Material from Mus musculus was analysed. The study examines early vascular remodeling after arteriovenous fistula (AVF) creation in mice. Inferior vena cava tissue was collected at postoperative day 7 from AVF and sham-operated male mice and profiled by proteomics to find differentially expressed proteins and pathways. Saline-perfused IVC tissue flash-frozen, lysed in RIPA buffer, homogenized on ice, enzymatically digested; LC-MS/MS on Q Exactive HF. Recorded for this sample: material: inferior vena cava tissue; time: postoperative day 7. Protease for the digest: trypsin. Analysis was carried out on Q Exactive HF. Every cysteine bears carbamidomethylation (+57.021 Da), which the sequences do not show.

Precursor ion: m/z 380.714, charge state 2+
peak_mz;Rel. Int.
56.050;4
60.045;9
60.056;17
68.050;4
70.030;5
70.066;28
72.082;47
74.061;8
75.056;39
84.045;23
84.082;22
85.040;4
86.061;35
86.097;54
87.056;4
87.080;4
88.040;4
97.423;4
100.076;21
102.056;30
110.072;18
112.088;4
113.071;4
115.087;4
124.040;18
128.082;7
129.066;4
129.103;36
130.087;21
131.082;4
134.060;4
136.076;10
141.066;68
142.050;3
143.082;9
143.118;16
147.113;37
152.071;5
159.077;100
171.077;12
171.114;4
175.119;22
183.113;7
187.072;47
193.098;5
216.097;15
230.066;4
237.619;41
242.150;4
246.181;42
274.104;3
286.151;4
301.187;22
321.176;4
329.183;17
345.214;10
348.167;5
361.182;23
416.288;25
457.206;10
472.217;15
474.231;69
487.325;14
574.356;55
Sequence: GESAGIVK
Confidence: 95%
Other contenders: none close
Modifications: none
Intensity explained: 49%
Cleavages seen: 5 of 7
From protein: Inter alpha-trypsin inhibitor, heavy chain 4 (Itih4, A6X935)
Position in protein: 112-119
Organism: Mus musculus
Observed mass: 759.413 Da
Order not fixed by the main ion series: G1-E2, G5-I6
Annotation:
60.045	imm(S)
72.082	imm(V)
84.045	imm(E-H2O)
84.082	imm(K-NH3)
86.097	imm(L/I)
102.056	imm(E)
129.103	y1-H2O
130.087	y1-NH3
147.113	y1
159.077	a2
187.072	b2
216.097	int SAG
242.150	int AGI
246.181	y2
274.104	b3
329.183	int SAGI
416.288	y4
487.325	y5
574.356	y6